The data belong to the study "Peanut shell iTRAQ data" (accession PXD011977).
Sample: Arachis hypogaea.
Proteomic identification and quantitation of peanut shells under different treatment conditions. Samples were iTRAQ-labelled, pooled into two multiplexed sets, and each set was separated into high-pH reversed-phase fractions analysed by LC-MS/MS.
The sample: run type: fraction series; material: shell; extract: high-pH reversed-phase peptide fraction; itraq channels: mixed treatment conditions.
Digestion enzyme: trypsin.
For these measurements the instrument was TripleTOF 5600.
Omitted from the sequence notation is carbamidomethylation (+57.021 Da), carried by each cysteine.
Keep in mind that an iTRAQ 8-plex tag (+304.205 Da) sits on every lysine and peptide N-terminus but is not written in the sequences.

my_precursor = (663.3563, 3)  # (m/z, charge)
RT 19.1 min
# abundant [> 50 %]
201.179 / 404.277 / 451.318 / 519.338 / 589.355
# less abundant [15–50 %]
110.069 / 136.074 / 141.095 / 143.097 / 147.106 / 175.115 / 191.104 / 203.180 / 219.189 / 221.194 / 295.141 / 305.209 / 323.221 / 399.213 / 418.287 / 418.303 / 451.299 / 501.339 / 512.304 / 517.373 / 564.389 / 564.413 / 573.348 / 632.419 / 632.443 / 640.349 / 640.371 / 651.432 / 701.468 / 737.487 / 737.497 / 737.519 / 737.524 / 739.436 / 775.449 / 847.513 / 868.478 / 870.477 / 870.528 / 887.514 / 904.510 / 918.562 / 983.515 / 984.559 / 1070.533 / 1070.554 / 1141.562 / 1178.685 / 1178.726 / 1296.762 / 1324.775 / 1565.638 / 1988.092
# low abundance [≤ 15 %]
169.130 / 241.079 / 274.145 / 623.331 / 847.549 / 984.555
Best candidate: LTISQASDEVQLSHR
Certainty: 0.99
Next best: n/a
Mods: only the fixed ones
Chemical formula: C77[13C]7H142N25[15N]O29
Precursor error: -8.6 ppm
Backbone bonds with an ion: 11 of 14
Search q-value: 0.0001
Observed mass: 1987.047 Da
Residues whose order the peaks leave open: S4-Q5, S13-R15
Matched peaks: immonium H = 110.069, y3-H2O(2+) = 191.104, y3 = 399.213, b1 = 418.303, b2-H2O = 501.339, y4 = 512.304, b2 = 519.338, y5-NH3 = 623.331, b3 = 632.419, y5 = 640.349, b4-H2O = 701.468, y6 = 739.436, b5 = 847.513, y7 = 868.478, b6 = 918.562, y8 = 983.515, y9 = 1070.533, y10 = 1141.562, parent = 1988.092